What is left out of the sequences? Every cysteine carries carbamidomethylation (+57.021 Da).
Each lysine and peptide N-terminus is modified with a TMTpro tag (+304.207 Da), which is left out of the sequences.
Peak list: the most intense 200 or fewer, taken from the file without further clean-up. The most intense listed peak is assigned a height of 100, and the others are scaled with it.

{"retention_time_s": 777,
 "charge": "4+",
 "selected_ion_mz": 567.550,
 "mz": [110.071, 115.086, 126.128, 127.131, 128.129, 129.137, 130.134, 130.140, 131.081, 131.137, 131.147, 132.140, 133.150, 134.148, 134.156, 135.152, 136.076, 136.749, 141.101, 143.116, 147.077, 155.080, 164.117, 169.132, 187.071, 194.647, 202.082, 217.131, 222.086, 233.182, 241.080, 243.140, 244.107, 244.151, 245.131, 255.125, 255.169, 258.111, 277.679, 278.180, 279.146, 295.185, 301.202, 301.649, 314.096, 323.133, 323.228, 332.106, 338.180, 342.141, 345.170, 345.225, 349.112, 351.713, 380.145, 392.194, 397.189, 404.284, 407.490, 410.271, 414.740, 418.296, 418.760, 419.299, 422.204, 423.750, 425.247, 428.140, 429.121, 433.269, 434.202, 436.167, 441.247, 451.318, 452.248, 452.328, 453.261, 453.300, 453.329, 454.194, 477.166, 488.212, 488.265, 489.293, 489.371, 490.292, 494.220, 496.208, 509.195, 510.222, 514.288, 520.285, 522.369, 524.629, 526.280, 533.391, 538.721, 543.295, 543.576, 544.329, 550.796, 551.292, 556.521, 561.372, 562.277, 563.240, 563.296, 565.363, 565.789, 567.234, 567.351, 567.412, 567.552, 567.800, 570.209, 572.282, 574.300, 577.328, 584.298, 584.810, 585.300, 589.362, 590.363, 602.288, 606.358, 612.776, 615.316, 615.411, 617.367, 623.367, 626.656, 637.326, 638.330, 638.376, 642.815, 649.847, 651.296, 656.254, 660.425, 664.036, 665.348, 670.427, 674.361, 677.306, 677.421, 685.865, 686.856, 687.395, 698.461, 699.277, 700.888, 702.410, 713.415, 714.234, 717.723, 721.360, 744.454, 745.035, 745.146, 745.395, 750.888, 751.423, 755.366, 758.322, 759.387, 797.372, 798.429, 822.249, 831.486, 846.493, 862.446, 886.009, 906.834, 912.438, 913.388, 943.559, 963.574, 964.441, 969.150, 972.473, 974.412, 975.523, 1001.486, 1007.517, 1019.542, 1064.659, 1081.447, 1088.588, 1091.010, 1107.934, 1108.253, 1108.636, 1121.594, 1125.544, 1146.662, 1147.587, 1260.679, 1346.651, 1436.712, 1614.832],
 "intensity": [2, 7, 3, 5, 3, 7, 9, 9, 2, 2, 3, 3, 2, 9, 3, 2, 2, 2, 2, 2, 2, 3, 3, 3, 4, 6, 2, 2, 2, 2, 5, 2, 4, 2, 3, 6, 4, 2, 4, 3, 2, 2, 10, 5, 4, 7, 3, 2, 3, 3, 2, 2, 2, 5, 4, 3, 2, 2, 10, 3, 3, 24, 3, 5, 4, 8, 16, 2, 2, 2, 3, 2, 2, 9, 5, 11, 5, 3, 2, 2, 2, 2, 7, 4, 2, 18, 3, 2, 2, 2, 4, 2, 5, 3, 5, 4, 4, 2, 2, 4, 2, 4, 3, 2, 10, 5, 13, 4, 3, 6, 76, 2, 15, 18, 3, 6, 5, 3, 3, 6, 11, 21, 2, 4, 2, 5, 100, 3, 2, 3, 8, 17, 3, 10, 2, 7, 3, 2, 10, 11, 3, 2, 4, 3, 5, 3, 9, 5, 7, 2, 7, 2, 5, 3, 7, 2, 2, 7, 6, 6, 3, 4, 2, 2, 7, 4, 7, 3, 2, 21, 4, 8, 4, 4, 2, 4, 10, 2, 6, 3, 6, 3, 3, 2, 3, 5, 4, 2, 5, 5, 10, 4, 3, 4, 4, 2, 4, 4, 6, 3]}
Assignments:
y3 +GLR 345.225
y5 +YE 637.326
y8 +QEL 1007.517
b2 +GQ 490.292
b3 +V 589.362
b8 1147.587
b9 +L 1260.679
y7-NH3 862.446
y11-H2O 1346.651
a3 561.372
p-NH3++++ 563.296
p++++ 567.552
Imm-Y 136.076
tag reporter 126.128
tag reporter 127.131
tag reporter 128.129
tag reporter 129.137
tag reporter 130.134
tag reporter 130.140
tag reporter 131.137
tag reporter 131.147
tag reporter 132.140
tag reporter 133.150
tag reporter 134.148
tag reporter 134.156
tag reporter 135.152
p++++ isotope 567.800
b3 isotope 590.363
y5 isotope 638.330
Assignment: GQVLNSDELQELYEGLR
Confidence in the match: 90%
Competing matches: none
Mods: only the fixed ones
Molecular formula: C92[13C]7H160N24[15N]2O34
Theoretical neutral mass: 2266.1766 Da
Explained intensity: 17%
Bonds covered: 6 of 16
Protein match: Pyridoxal kinase (PDXK, O00764)
Order not fixed by the main ion series: G1-Q2, L4-E8, Q10-L12, Y13-E14, G15-R17

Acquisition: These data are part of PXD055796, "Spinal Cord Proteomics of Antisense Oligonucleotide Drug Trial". The biological source of the sample is Homo sapiens. Recorded for this sample: run type: fraction series; material: spinal cord tissue; extract: high-pH reversed-phase peptide fraction; fraction: 62. Proteins were proteolysed with trypsin. Fragmentation: HCD; instrument: Orbitrap Astral.